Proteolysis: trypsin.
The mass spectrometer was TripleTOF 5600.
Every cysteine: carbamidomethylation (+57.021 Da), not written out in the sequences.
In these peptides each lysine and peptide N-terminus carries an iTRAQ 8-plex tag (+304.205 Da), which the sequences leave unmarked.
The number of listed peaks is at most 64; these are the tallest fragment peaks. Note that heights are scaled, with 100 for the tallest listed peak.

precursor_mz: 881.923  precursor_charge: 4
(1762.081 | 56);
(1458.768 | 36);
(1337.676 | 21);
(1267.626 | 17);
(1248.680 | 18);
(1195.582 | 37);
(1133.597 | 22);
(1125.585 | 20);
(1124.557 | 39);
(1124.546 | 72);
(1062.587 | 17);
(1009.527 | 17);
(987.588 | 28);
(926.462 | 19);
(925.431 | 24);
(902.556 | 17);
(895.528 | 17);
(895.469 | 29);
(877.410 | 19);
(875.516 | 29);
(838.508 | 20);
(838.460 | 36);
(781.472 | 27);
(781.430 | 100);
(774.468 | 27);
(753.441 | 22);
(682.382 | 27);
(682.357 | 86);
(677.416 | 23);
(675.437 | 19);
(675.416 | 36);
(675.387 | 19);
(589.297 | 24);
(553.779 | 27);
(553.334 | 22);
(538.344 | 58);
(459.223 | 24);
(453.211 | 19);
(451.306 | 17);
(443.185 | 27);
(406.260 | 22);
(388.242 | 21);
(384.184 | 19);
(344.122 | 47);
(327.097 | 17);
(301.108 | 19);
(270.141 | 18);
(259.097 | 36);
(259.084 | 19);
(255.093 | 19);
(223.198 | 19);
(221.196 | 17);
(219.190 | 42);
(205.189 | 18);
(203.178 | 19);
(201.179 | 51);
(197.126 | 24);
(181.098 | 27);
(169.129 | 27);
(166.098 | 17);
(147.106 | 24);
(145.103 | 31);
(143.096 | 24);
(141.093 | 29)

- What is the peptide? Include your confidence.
  #1 TFEVGGNDAAAAAPVPTANSMDACNIHSK (99%)

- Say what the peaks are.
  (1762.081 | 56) [none];
(1458.768 | 36) [none];
(1337.676 | 21) [b11];
(1267.626 | 17) [none];
(1248.680 | 18) [none];
(1195.582 | 37) [b9];
(1133.597 | 22) [y7];
(1125.585 | 20) [none];
(1124.557 | 39) [b8];
(1124.546 | 72) [none];
(1062.587 | 17) [y6];
(1009.527 | 17) [b7];
(987.588 | 28) [none];
(926.462 | 19) [none];
(925.431 | 24) [y14^2];
(902.556 | 17) [none];
(895.528 | 17) [none];
(895.469 | 29) [b6];
(877.410 | 19) [y23^3];
(875.516 | 29) [none];
(838.508 | 20) [none];
(838.460 | 36) [b5];
(781.472 | 27) [none];
(781.430 | 100) [b4];
(774.468 | 27) [none];
(753.441 | 22) [a4];
(682.382 | 27) [b3];
(682.357 | 86) [none];
(677.416 | 23) [none];
(675.437 | 19) [none];
(675.416 | 36) [y3];
(675.387 | 19) [none];
(589.297 | 24) [none];
(553.779 | 27) [none];
(553.334 | 22) [b2];
(538.344 | 58) [y2];
(459.223 | 24) [none];
(453.211 | 19) [none];
(451.306 | 17) [none];
(443.185 | 27) [none];
(406.260 | 22) [b1];
(388.242 | 21) [none];
(384.184 | 19) [none];
(344.122 | 47) [int(GGND)];
(327.097 | 17) [none];
(301.108 | 19) [none];
(270.141 | 18) [none];
(259.097 | 36) [none];
(259.084 | 19) [none];
(255.093 | 19) [none];
(223.198 | 19) [none];
(221.196 | 17) [none];
(219.190 | 42) [none];
(205.189 | 18) [none];
(203.178 | 19) [none];
(201.179 | 51) [none];
(197.126 | 24) [none];
(181.098 | 27) [none];
(169.129 | 27) [none];
(166.098 | 17) [none];
(147.106 | 24) [none];
(145.103 | 31) [none];
(143.096 | 24) [none];
(141.093 | 29) [none]

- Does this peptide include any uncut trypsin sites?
  None.